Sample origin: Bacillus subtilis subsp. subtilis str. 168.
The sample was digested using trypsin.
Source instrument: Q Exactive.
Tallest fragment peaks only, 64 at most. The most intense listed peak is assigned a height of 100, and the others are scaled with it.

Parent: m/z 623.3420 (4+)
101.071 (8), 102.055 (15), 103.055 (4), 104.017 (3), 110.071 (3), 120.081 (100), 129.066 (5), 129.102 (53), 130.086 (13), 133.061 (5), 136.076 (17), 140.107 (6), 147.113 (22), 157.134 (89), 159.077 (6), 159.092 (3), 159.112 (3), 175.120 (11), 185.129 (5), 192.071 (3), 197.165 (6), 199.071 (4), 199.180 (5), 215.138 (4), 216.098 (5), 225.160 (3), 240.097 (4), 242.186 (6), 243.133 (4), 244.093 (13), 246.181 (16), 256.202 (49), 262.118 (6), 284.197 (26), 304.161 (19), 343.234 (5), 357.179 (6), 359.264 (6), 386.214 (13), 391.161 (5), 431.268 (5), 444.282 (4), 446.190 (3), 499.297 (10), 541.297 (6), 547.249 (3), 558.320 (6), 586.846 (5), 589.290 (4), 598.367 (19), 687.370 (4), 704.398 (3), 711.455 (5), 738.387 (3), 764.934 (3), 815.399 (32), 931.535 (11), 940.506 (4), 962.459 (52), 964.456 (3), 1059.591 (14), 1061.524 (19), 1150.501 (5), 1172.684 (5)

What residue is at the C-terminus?
Lysine, i.e. K.

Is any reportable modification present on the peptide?
Nope.

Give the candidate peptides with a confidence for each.
* KITTNEQFNELIQSDKEIIVK (high, 99%)

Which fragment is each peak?
147.113 y1; 246.181 y2; 359.264 y3; 931.535 y8; 1059.591 y9; 1172.684 y10; 586.846 y10++; 764.934 y13++; 242.186 b2; 343.234 b3; 444.282 b4; 558.320 b5; 687.370 b6; 129.102 y1-H2O; 130.086 y1-NH3; 225.160 b2-NH3; 541.297 b5-NH3; 815.399 b14-NH3++; 357.179 int. NEL; 391.161 int. FNE; 446.190 int. TTNE; 101.071 immonium Q; 102.055 immonium E; 120.081 immonium F

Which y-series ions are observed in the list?
y1, y2, y3, y8, y9, y10 and y13.